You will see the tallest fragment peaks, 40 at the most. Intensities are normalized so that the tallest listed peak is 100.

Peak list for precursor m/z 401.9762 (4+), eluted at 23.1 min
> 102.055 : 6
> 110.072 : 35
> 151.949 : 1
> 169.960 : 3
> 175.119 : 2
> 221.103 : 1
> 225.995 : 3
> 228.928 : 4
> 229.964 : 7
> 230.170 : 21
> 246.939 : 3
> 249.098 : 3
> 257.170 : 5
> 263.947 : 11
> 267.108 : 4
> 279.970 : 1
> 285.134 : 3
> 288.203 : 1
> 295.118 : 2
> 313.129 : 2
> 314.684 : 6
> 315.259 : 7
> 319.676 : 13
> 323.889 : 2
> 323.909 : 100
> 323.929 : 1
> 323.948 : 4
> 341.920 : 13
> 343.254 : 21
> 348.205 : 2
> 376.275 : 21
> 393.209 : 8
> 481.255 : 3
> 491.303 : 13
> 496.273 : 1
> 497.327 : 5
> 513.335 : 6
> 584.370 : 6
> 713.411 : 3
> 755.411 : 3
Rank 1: [+229.1629]-IPGEEHEAHK[+229.1629] - 99%
Modified residues: a TMT 6/10/11-plex tag on the N-terminus and a TMT 6/10/11-plex tag on K10
Intensity explained: 41%
Source protein: Transcriptional regulator ATRX (Atrx, A0A8I6GFB1)
Position in protein: 473-482
Precursor neutral mass: 1603.876 Da
Order taken from the database: P2-G3
Assigned peaks: y1 at 376.275, y2 at 513.335, y2^2 at 257.170, y3 at 584.370, y4 at 713.411, b1 at 343.254, b3 at 497.327, b5 at 755.411, y4-H2O^2 at 348.205, y6-H2O^2 at 481.255, a1 at 315.259, immonium E at 102.055, immonium H at 110.072, whole tag at 230.170

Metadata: Organism of origin: Rattus norvegicus. The protease here was trypsin. The instrument in this experiment was Q Exactive; ions were fragmented by HCD.